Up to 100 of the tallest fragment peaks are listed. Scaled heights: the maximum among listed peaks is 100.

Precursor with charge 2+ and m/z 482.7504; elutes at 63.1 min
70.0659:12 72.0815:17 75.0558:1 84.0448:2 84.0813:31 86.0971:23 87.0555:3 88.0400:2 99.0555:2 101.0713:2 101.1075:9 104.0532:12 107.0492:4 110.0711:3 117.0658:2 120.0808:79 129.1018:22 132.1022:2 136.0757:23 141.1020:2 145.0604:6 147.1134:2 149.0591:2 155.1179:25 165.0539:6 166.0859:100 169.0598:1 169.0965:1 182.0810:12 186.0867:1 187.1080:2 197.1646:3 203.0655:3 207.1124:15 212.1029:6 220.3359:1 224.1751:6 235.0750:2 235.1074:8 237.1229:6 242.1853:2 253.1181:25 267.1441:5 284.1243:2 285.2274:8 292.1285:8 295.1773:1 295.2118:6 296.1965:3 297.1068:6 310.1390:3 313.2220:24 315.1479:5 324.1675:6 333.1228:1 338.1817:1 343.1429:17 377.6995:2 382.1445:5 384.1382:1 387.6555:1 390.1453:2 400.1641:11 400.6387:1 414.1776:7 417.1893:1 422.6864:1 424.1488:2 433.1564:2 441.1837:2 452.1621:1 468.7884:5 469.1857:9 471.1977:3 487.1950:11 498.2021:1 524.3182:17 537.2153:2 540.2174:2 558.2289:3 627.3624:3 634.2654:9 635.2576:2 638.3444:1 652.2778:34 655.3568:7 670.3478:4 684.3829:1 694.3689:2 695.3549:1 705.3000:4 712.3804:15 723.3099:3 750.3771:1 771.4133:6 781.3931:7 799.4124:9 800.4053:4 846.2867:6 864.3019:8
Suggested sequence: KIAPGGMGSF
Probability: 0.99
Molecular formula: C43H69N11O12S; Monoisotopic mass: 963.4848 Da; Matched intensity: 67%; Cleavages seen: 7 of 9; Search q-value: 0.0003; Protein match: Very long chain fatty acid elongase 1 (ELOVL1, Q9BW60); Taxon: Homo sapiens
Identified fragments: y1 at 166.0859; y2 at 253.1181; y3 at 310.1390; y4 at 441.1837; y5 at 498.2021; y7 at 652.2778; y8 at 723.3099; b2 at 242.1853; b3 at 313.2220; b6 at 524.3182; b7 at 655.3568; b8 at 712.3804; b9 at 799.4124; y2-H2O at 235.1074; y3-H2O at 292.1285; y6-H2O at 537.2153; y7-H2O at 634.2654; y8-H2O at 705.3000; b2-H2O at 224.1751; b3-H2O at 295.2118; b3-NH3 at 296.1965; b8-H2O at 694.3689; b8-NH3 at 695.3549; b9-H2O at 781.3931; a1 at 101.1075; a3 at 285.2274; a7 at 627.3624; a8 at 684.3829; a9 at 771.4133; int GS-CO at 117.0658; int AP-CO at 141.1020; int GS at 145.0604; int AP at 169.0965; int PGG at 212.1029; int GMGS at 333.1228; int PGGM at 343.1429; int PGGMG at 400.1641; int PGGMGS at 487.1950; immonium P at 70.0659; immonium K-NH3 at 84.0813; immonium L/I at 86.0971; immonium M at 104.0532; immonium F at 120.0808

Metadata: Sample species: Homo sapiens. Sample details: extract: MHC class I immunoprecipitated peptides. The samples were not digested with a protease. Instrument = orbitrap.